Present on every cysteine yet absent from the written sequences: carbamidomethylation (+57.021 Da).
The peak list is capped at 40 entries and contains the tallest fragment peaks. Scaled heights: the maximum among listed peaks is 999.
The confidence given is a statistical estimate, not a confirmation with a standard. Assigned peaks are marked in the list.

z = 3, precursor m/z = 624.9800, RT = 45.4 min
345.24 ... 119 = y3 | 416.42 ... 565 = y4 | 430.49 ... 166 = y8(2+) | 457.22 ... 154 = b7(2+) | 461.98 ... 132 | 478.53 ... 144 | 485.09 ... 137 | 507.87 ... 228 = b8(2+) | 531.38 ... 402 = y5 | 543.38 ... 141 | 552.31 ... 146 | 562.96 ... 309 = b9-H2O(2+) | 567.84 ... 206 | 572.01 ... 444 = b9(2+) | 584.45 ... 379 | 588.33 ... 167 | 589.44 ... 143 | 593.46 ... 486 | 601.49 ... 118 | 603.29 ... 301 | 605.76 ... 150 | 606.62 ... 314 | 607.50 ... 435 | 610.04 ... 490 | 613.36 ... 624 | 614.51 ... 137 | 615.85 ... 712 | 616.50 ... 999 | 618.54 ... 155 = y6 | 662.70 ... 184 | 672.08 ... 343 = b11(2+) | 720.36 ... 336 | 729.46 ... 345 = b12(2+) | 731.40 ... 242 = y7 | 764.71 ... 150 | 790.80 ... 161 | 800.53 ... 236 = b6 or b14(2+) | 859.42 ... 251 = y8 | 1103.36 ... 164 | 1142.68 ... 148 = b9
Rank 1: TWDHPYLTQLSDAAVR
How sure: secure
Monoisotopic mass: 1871.9166 Da | Mass error: +0.8 ppm | Bond coverage: 7 of 15 | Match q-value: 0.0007 | Peptide ends: one end was not made by the enzyme | Order taken from the database: T1-L7, A14-R16

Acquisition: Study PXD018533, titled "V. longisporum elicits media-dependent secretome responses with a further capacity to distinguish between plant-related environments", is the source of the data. Sample from Verticillium longisporum. Recorded for this sample: strain: Vl43; material: culture supernatant (exoproteome); medium: simulated xylem medium; time: 4 days in test medium after 4 days pre-culture. Enzymatic digestion was performed using trypsin. These are CID spectra acquired on LTQ Orbitrap Velos. Fragment masses are of low resolution, good to about 0.5 m/z.